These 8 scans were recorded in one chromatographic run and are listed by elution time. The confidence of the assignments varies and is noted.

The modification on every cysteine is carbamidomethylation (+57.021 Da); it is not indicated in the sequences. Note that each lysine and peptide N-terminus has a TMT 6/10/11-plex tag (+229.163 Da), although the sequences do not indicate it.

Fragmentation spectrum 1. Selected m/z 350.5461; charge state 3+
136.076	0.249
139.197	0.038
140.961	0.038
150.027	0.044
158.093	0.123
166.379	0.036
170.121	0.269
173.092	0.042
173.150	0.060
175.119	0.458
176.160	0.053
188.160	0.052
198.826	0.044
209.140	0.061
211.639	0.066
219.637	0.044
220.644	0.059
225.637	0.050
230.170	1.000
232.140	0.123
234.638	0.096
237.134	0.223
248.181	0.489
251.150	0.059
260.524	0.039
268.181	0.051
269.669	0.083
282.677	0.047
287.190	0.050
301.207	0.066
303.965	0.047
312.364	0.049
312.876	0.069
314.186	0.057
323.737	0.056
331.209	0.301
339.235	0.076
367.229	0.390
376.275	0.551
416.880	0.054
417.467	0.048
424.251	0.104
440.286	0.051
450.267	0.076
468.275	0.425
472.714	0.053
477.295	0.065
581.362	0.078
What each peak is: intact tag at 230.17, y1 at 175.12, b2 at 468.28, b1 at 367.23, y3 at 331.21, y2 at 232.14, y1-17 at 158.09, b3 at 581.36, b2-18 at 450.27, a1 at 339.24, y3-17 at 314.19, a2 at 440.29, b2-18(2+) at 225.64
Best candidate: HTLHVGR with an M+1 precursor (confident, 98%)
Stretches of unproven order: none

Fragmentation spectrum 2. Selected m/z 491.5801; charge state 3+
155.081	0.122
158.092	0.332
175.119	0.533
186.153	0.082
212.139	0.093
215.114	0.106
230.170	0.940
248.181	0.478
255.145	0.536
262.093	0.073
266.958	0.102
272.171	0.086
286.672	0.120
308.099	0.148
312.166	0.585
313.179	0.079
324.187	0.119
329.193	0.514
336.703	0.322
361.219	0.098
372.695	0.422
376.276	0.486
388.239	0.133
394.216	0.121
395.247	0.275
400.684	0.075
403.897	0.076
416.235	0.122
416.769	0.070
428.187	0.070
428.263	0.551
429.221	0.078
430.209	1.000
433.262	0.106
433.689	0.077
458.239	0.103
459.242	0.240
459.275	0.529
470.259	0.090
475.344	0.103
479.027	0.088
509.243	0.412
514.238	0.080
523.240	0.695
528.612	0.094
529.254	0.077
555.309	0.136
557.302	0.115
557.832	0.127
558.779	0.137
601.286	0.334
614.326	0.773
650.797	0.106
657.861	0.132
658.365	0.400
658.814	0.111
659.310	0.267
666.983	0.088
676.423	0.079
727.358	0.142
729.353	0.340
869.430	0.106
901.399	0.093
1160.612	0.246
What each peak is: b6(2+) at 430.21, intact tag at 230.17, y6 at 614.33, b8(2+) at 523.24, y3-17 at 312.17, y4 at 428.26, y2-17 at 255.15, y1 at 175.12, y3 at 329.19, b5(2+) at 372.70, y7 at 729.35, b10(2+) at 601.29, y1-17 at 158.09, b5-17 at 727.36, b3-17 at 555.31, a2 at 388.24, b2 at 416.24, internal GP at 155.08, b3(2+) at 286.67, y5 at 557.30, y9 at 901.40, y2 at 272.17, b8-18(2+) at 514.24, y10(2+) at 529.25
Best candidate: GERGDDGEVGPR (confident, 99%)
Stretches of unproven order: G1-E2, G4-D5

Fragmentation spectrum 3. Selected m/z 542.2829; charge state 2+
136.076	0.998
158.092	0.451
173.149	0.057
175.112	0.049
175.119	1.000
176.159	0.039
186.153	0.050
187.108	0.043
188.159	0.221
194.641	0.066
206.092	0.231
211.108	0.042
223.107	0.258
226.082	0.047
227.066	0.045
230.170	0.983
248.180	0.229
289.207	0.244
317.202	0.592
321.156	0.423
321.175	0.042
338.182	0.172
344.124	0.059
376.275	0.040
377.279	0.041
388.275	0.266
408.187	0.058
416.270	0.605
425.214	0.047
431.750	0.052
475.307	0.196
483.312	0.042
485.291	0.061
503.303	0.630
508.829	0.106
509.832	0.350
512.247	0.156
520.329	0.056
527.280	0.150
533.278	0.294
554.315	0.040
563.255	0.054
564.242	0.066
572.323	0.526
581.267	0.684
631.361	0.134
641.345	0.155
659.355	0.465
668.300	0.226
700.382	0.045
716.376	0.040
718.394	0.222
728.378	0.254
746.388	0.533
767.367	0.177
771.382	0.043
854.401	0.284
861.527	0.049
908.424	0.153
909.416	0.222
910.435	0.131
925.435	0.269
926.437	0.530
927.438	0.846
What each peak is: y1 at 175.12, immonium Y at 136.08, intact tag at 230.17, y5 at 581.27, b3 at 503.30, b2 at 416.27, b1 at 317.20, b6 at 746.39, b4 at 572.32, b5 at 659.36, y1-17 at 158.09, y2-17 at 321.16, precursor-18(2+) at 533.28, a2 at 388.28, b6-18 at 728.38, a1 at 289.21, y6 at 668.30, a6 at 718.39, a3 at 475.31, y7 at 767.37, y2 at 338.18, y4 at 512.25, b5-18 at 641.35, a5 at 631.36, y5-17 at 564.24, b3-18 at 485.29, y3-17 at 408.19, y5-18 at 563.26, y3 at 425.21, internal VS at 187.11, b4-18 at 554.32
Best candidate: SVSS[Dehydrated]SSYR (fairly confident, 85%); else something else (doubtful, 15%)
Stretches of unproven order: none

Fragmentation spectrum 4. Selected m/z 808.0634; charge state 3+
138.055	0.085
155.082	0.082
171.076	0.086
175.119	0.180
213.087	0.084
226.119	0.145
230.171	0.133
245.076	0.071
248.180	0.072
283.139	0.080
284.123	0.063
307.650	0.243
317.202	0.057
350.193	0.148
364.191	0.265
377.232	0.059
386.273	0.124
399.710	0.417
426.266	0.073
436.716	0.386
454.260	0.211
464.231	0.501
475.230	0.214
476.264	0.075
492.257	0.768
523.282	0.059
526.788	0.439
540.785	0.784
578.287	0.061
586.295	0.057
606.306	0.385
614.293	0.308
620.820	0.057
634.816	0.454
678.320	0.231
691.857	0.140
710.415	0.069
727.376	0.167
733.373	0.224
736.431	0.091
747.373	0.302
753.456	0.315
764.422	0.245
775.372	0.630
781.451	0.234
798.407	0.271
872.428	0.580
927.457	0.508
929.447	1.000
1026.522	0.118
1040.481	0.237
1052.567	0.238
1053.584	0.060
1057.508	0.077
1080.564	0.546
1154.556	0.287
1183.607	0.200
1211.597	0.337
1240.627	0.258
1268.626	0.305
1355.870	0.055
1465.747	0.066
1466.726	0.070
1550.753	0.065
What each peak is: y9 at 929.45, b9(2+) at 540.79, y4 at 492.26, y7 at 775.37, y8 at 872.43, b9 at 1080.56, b11(2+) at 634.82, y8(2+) at 436.72, b10(2+) at 606.31, b10 at 1211.60, a6 at 753.46, b11 at 1268.63, b13(2+) at 747.37, y11 at 1154.56, a11 at 1240.63, b6-17 at 764.42, a9 at 1052.57, y10-17 at 1040.48, b6 at 781.45, y6 at 678.32, y4-17 at 475.23, a10 at 1183.61, y1 at 175.12, internal PQ at 226.12, intact tag at 230.17, b1 at 386.27, internal P[Oxidation]G at 171.08, internal GP at 155.08, internal GPQ at 283.14, y10 at 1057.51, b8(2+) at 476.26, b2-17 at 426.27, b5 at 710.42, b14 at 1550.75, internal PGE at 284.12
Best candidate: RGPP[Oxidation]GAP[Oxidation]GEMGPQGPPGEP[Oxidation]GFR (leaning, 70%); else something else (doubtful, 30%)

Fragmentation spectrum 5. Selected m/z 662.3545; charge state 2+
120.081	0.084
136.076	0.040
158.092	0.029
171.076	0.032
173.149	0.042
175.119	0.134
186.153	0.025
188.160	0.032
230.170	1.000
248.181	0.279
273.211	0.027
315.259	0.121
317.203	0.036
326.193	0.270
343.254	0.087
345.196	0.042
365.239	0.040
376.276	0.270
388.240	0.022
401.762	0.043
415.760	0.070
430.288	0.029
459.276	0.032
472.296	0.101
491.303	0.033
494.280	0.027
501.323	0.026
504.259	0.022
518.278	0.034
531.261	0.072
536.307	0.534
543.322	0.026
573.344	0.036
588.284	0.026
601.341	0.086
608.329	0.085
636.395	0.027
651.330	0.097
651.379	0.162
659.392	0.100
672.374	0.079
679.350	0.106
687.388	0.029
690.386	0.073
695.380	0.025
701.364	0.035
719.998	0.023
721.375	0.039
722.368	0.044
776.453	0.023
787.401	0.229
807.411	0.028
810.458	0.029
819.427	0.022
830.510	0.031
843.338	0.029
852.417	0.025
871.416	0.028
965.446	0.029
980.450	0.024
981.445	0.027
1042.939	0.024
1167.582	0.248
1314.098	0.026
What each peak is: intact tag at 230.17, y2 at 536.31, y1 at 376.28, b5 at 787.40, a1 at 315.26, b2 at 472.30, y3 at 651.33, b1 at 343.25, b3 at 601.34, b4 at 672.37, y4 at 722.37, a3 at 573.34, y6 at 980.45
Best candidate: IEEADCK with an M+1 precursor (confident, 99%)
Stretches of unproven order: none

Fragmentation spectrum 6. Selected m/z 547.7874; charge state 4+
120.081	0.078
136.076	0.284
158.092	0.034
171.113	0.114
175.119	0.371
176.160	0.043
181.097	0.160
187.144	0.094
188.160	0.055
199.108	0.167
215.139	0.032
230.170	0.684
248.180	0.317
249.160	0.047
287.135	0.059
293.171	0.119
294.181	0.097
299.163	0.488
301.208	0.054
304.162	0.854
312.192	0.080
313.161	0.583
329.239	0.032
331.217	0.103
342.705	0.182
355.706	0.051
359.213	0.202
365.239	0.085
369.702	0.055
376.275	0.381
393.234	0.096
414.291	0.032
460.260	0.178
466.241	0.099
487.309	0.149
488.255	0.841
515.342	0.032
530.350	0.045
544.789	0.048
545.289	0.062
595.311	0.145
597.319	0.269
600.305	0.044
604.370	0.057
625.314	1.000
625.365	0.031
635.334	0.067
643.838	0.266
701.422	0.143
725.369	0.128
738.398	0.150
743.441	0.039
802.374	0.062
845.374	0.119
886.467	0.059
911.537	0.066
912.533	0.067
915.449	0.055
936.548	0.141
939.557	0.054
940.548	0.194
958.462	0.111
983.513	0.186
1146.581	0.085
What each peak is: b3 at 625.31, y2 at 304.16, b2 at 488.26, intact tag at 230.17, b3(2+) at 313.16, y1 at 175.12, immonium Y at 136.08, a3 at 597.32, y11(2+) at 643.84, b1 at 359.21, a2 at 460.26, internal PT at 199.11, internal PT-18 at 181.10, b4 at 738.40, y10(2+) at 595.31, y12(2+) at 725.37, y7-17 at 845.37, internal IG at 171.11, y8-17 at 958.46, a1 at 331.22, internal PTI-18 at 294.18, internal TI-28 at 187.14, internal PTI at 312.19, y9(2+) isotope at 545.29, y2-17 at 287.14, b4(2+) at 369.70, y9(2+) at 544.79, y1-17 at 158.09, internal TI at 215.14
Best candidate: EEHIYPTIIGTERDER with an M+1 precursor (confident, 99%)
Stretches of unproven order: I8-D14

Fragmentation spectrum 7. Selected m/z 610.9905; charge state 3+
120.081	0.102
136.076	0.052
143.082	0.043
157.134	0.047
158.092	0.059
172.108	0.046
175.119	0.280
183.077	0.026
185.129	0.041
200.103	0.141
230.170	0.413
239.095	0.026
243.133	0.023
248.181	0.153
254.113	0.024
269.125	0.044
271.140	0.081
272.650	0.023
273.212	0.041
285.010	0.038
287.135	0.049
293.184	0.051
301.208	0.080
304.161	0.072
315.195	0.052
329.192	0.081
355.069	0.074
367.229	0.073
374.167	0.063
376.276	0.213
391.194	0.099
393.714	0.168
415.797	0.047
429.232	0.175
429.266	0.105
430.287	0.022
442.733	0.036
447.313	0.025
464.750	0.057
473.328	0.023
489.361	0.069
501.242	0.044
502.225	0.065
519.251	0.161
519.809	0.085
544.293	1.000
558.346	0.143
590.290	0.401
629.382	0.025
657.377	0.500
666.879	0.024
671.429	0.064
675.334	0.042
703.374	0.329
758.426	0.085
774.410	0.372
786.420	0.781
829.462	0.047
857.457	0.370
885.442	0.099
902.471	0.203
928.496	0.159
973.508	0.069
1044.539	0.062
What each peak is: b3 at 544.29, b5 at 786.42, b4 at 657.38, intact tag at 230.17, y5 at 590.29, y7 at 774.41, b6 at 857.46, y6 at 703.37, y1 at 175.12, y8 at 902.47, y4 at 519.25, b7 at 928.50, internal AQ at 200.10, b2 at 429.27, y3 at 391.19, y8-17 at 885.44, a5 at 758.43, internal AAQ at 271.14, b1 at 301.21, y2 at 304.16, y9 at 973.51, y4-17 at 502.23, y3-17 at 374.17, y10 at 1044.54, y1-17 at 158.09, y2-17 at 287.14, a6 at 829.46, internal AL-28 at 157.13, internal AQ-28 at 172.11, y4-18 at 501.24, internal AA at 143.08, internal AL at 185.13, a1 at 273.21, y8-18(2+) at 442.73, a4 at 629.38, internal LE at 243.13
Best candidate: AQDLEAAQALAQSER with an M+1 precursor (confident, 99%)
Stretches of unproven order: none

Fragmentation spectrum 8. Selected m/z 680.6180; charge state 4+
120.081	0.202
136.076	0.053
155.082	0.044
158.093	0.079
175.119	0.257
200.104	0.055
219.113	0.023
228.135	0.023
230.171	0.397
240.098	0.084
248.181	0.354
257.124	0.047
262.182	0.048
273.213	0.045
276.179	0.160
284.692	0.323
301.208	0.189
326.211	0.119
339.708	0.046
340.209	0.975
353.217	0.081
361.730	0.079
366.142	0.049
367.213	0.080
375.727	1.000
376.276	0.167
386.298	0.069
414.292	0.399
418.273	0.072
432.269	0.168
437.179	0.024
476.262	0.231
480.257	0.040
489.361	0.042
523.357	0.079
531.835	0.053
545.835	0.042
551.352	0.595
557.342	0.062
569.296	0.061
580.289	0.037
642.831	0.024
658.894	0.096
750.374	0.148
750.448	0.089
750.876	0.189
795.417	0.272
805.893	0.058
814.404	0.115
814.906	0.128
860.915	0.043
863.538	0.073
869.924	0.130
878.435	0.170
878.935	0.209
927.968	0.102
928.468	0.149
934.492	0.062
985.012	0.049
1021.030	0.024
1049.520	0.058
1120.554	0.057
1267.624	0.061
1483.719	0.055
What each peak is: b5(2+) at 375.73, b4(2+) at 340.21, b3 at 551.35, b2 at 414.29, intact tag at 230.17, y7 at 795.42, y1 at 175.12, y8(2+) at 476.26, y16(2+) isotope at 878.94, immonium F at 120.08, y14(2+) isotope at 750.88, b1 at 301.21, y16(2+) at 878.44, b6(2+) at 432.27, b3(2+) at 276.18, y17(2+) isotope at 928.47, y14(2+) at 750.37, y16-17(2+) at 869.92, y15(2+) isotope at 814.91, y15(2+) at 814.40, y17(2+) at 927.97, b5 at 750.45, b5-17(2+) at 367.21, y1-17 at 158.09, a3 at 523.36, b6 at 863.54, a2 at 386.30, y8-17 at 934.49, y10(2+) at 569.30, y11-17 at 1267.62, y9-17 at 1049.52, y15-17(2+) at 805.89, y10-17 at 1120.55, internal QA at 200.10, internal QQ at 257.12, a1 at 273.21, b8(2+) at 545.84, y4 at 480.26, y11(2+) at 642.83, internal AF at 219.11, internal VQ at 228.14
Best candidate: AIHQALVQQGSAFADRPAFASFR with an M+2 precursor (confident, 99%)
Stretches of unproven order: G10-A12, A14-D15, P17-F19, A20-F22

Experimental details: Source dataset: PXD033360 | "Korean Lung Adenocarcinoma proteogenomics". The sample is from Homo sapiens. Cryo-pulverized tissue lysed in 8 M urea, reduced, alkylated, LysC/trypsin digested, TMT 10-plex labelled, high-pH reversed-phase fractionated (24 fractions), nanoLC C18 50 cm, 180 min gradient, Q Exactive DDA HCD. Conditions of this sample: material: lung tissue; clinical group: never-smoker lung adenocarcinoma without EGFR or ALK alteration; extract: tryptic peptides, high-pH reversed-phase fraction, global proteome; fraction: 18. The enzyme used for digestion was trypsin. Note that the data were acquired on Q Exactive with HCD fragmentation.